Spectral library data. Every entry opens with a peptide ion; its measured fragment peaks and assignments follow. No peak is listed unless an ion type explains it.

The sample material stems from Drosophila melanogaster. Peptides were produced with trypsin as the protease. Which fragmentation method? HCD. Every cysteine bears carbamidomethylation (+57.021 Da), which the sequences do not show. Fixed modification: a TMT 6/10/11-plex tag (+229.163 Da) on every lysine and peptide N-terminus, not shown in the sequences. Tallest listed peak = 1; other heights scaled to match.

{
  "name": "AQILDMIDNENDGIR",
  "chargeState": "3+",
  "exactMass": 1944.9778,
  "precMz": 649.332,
  "data": [[104.053, 0.186, "imm M"], [158.093, 0.266, "y1-NH3"], [175.119, 0.602, "y1"], [201.124, 0.101, "int. LD-CO"], [229.119, 0.100, "int. LD"], [230.077, 0.096, "int. DN"], [230.170, 0.581, "intact tag"], [273.212, 0.211, "a1"], [301.207, 0.512, "b1"], [345.224, 0.680, "y3"], [401.271, 0.155, "a2"], [429.266, 1.000, "b2"], [514.355, 0.239, "a3"], [542.350, 0.512, "b3"], [655.434, 0.148, "b4"], [770.461, 0.865, "b5"], [817.381, 0.197, "y7"], [901.497, 0.100, "b6"], [932.407, 0.135, "y8"]]
}
Posterior probability: 0.99

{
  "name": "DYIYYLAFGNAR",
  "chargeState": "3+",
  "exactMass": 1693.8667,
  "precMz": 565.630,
  "data": [[120.081, 0.275, "imm F"], [136.076, 1.000, "imm Y"], [158.093, 0.060, "y1-NH3"], [172.072, 0.031, "int. GN"], [175.119, 0.125, "y1"], [229.130, 0.037, "y2-NH3"], [230.171, 0.073, "intact tag"], [246.157, 0.027, "y2"], [319.141, 0.040, "int. FGN"], [345.198, 0.126, "b1"], [417.221, 0.150, "y4"], [480.267, 0.095, "a2"], [508.262, 0.336, "b2"], [593.352, 0.103, "a3"], [621.346, 0.438, "b3"], [635.328, 0.286, "y6"], [748.412, 0.107, "y7"], [756.414, 0.089, "a4"], [784.410, 0.411, "b4"], [911.474, 0.035, "y8"], [919.478, 0.058, "a5"], [947.474, 0.114, "b5"]]
}
Posterior probability: 0.99

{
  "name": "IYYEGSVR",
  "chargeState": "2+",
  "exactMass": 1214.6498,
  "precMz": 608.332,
  "data": [[112.087, 0.105, "imm R-NH3"], [136.076, 0.422, "imm Y"], [158.093, 0.208, "y1-NH3"], [175.119, 0.681, "y1"], [230.170, 1.000, "intact tag"], [257.161, 0.074, "y2-NH3"], [315.260, 0.205, "a1"], [343.255, 0.295, "b1"], [418.241, 0.256, "y4"], [506.320, 0.176, "b2"], [669.382, 0.189, "b3"], [710.349, 0.072, "y6"], [798.424, 0.119, "b4"], [855.447, 0.178, "b5"], [873.411, 0.192, "y7"], [942.478, 0.129, "b6"]]
}
Posterior probability: 0.99

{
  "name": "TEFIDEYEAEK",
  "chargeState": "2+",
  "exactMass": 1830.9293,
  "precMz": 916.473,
  "data": [[102.055, 0.056, "imm E"], [120.081, 0.055, "imm F"], [136.076, 0.108, "imm Y"], [230.170, 1.000, "intact tag"], [293.114, 0.054, "int. EY"], [303.223, 0.097, "a1"], [331.218, 0.153, "b1"], [376.276, 0.173, "y1"], [432.265, 0.221, "a2"], [460.261, 0.420, "b2"], [505.319, 0.069, "y2"], [576.355, 0.074, "y3"], [579.334, 0.184, "a3"], [607.329, 0.289, "b3"], [835.443, 0.287, "b5"], [964.482, 0.130, "b6"], [1127.545, 0.060, "b7"]]
}
Posterior probability: 0.99

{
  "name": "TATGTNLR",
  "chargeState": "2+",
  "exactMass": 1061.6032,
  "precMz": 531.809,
  "data": [[112.087, 0.102, "imm R-NH3"], [158.092, 0.253, "y1-NH3"], [159.076, 0.084, "int. TG"], [173.092, 0.075, "int. AT"], [175.119, 0.735, "y1"], [200.139, 0.149, "int. NL-CO"], [216.098, 0.086, "int. TN"], [228.134, 0.077, "int. NL"], [230.170, 1.000, "intact tag"], [271.176, 0.125, "y2-NH3"], [288.203, 0.120, "y2"], [303.223, 0.155, "a1"], [331.217, 0.278, "b1"], [385.220, 0.105, "y3-NH3"], [402.255, 0.220, "b2"], [503.303, 0.234, "b3"], [560.325, 0.315, "b4"], [633.377, 0.114, "a5"], [643.362, 0.115, "b5-H2O"], [661.371, 0.205, "b5"], [732.401, 0.097, "y7"], [747.420, 0.075, "a6"], [775.415, 0.228, "b6"]]
}
Posterior probability: 0.99

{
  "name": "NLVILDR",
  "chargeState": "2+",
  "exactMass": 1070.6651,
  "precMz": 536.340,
  "data": [[112.087, 0.087, "imm R-NH3"], [158.092, 0.205, "y1-NH3"], [175.119, 1.000, "y1"], [185.165, 0.073, "int. LV-CO"], [213.160, 0.118, "int. LV"], [229.118, 0.058, "int. LD"], [230.170, 0.340, "intact tag"], [273.119, 0.157, "y2-NH3"], [290.146, 0.062, "y2"], [316.218, 0.089, "a1"], [344.213, 0.409, "b1"], [386.203, 0.090, "y3-NH3"], [403.229, 0.053, "y3"], [429.302, 0.216, "a2"], [457.297, 0.618, "b2"], [516.313, 0.069, "y4"], [528.371, 0.093, "a3"], [556.366, 0.586, "b3"], [669.449, 0.141, "b4"], [728.468, 0.049, "y6"]]
}
Posterior probability: 0.99